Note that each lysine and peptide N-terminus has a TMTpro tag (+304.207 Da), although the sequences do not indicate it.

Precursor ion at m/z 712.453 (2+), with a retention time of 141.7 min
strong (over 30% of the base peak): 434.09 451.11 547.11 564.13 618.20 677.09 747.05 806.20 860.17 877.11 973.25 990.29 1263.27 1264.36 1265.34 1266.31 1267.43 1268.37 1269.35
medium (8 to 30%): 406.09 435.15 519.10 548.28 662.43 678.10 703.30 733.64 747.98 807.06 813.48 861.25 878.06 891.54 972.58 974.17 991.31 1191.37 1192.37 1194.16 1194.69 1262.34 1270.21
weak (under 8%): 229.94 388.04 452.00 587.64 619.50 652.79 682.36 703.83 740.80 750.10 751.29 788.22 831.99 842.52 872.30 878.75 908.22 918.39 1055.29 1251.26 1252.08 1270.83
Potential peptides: {"EIAEILK": "very strong"}
Formula: C53[13C]14H116N10[15N]4O18 | Share of listed intensity explained: 56% | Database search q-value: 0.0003 | Observed mass: 1422.891 Da | Residues the ladder does not order: none
Annotation: y_1+ (451.11), y_2+ (564.13), y_3+ (677.09), y_4+ (806.20), y_5+ (877.11), y_6+ (990.29), b_1+ (434.09), b_2+ (547.11), b_3+ (618.20), b_4+ (747.05), b_5+ (860.17), b_6+ (973.25), y_4-H2O+ (788.22), a_1+ (406.09), a_2+ (519.10), prec-H2O++ (703.30), b_1+ isotope (435.15), y_1+ isotope (452.00), b_2+ isotope (548.28), y_3+ isotope (678.10), b_4+ isotope (747.98), y_4+ isotope (807.06), b_5+ isotope (861.25), y_5+ isotope (878.06), b_6+ isotope (974.17), y_6+ isotope (991.31)

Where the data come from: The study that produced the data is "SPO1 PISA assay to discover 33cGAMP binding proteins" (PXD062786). The sample was prepared from Bacillus phage SPO1. Sample conditions: material: phage-infected cell lysate; extract: soluble protein after heat treatment (PISA); multiplexed conditions: buffer control, 3′3′-cGAMP 200 µM, 3′3′-cGG 200 µM; heat gradient 48–58 °C. Digestion was done with trypsin. Fragment spectra were generated by CID and measured on Orbitrap Eclipse. Fragments were measured at unit resolution, so match them within 0.5 m/z.